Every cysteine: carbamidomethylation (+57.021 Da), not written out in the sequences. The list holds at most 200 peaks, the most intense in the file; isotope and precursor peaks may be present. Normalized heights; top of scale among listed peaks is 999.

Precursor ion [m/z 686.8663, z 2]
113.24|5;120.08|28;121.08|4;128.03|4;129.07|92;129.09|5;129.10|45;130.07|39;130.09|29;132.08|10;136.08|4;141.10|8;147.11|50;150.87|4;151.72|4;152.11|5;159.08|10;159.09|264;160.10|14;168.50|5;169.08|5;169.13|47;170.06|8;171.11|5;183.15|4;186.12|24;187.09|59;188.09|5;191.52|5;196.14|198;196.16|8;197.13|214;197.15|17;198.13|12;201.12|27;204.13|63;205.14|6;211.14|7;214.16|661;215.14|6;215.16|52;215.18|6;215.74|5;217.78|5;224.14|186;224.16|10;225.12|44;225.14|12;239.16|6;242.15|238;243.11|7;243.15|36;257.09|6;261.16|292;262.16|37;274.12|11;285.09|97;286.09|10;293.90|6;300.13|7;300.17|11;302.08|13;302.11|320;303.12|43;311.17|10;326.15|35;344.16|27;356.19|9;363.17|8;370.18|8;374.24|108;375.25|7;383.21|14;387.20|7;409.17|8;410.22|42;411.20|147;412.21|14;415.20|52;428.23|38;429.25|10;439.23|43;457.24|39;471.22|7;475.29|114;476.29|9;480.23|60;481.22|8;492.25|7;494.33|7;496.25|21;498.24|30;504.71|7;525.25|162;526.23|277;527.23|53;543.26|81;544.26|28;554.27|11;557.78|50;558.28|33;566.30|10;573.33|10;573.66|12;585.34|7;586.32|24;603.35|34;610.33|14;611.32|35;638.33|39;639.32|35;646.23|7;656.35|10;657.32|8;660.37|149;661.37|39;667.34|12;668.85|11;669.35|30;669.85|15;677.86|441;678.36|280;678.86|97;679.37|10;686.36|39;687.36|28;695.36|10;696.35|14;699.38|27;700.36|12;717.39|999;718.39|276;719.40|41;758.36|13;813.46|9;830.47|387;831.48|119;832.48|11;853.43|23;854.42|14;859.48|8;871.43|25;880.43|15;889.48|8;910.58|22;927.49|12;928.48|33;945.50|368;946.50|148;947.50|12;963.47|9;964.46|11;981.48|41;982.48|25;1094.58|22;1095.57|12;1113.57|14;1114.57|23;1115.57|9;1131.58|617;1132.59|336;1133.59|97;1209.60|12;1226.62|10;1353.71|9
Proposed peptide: QIWDIGGQTIGGK
Chance of being right: 99%
Modified residues: none | Share of listed intensity explained: 84% | Source protein: Ras-related protein Rab-28 (RAB28, P51157) | Residues: 65-77 | Neutral mass: 1371.718 Da | Order not shown by the fragments: Q1-I2
Assigned peaks: 129.10: y(1)-H2O, 130.09: y(1)-NH3, 147.11: y(1), 159.09: immonium W, 160.10: immonium W isotope, 171.11: int IG, 186.12: y(2)-H2O, 197.13: int TI-H2O, 198.13: int TI-H2O isotope, 204.13: y(2), 205.14: y(2) isotope, 214.16: a(2), 215.14: int TI, 215.16: a(2) isotope, 224.14: b(2)-H2O, 225.12: b(2)-NH3, 225.14: b(2)-H2O isotope, 242.15: b(2), 243.11: int GGQ, 243.15: b(2) isotope, 261.16: y(3), 262.16: y(3) isotope, 274.12: int WD-CO, 300.17: int IW, 302.11: int WD, 303.12: int WD isotope, 344.16: int GGQT, 356.19: int IGGQ, 374.24: y(4), 375.25: y(4) isotope, 410.22: b(3)-H2O, 411.20: b(3)-NH3, 415.20: int IWD, 428.23: b(3), 475.29: y(5), 476.29: y(5) isotope, 525.25: b(4)-H2O, 526.23: b(4)-NH3, 527.23: b(4)-NH3 isotope, 543.26: b(4), 544.26: b(4) isotope, 557.78: y(11)-NH3 2+, 558.28: y(11)-NH3 2+ isotope, 566.30: y(11) 2+, 585.34: y(6)-H2O, 586.32: y(6)-NH3, 603.35: y(6), 638.33: b(5)-H2O, 639.32: b(5)-NH3, 656.35: b(5), 660.37: y(7), 661.37: y(7) isotope, 677.86: p-H2O 2+, 678.36: p-H2O 2+ isotope, 678.86: p-H2O 2+ 2nd isotope, 679.37: p-H2O 2+ 3rd isotope, 695.36: b(6)-H2O, 699.38: y(8)-H2O, 717.39: y(8), 718.39: y(8) isotope, 719.40: y(8) 2nd isotope, 813.46: y(9)-NH3, 830.47: y(9), 831.48: y(9) isotope, 832.48: y(9) 2nd isotope, 880.43: b(8)-H2O, 927.49: y(10)-H2O, 928.48: y(10)-NH3, 945.50: y(10), 946.50: y(10) isotope, 947.50: y(10) 2nd isotope, 981.48: b(9)-H2O, 982.48: b(9)-H2O isotope, 1113.57: y(11)-H2O, 1131.58: y(11), 1132.59: y(11) isotope, 1133.59: y(11) 2nd isotope, 1209.60: b(12)-NH3, 1226.62: b(12)

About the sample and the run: Sample species: Homo sapiens. How were the ions fragmented? By HCD.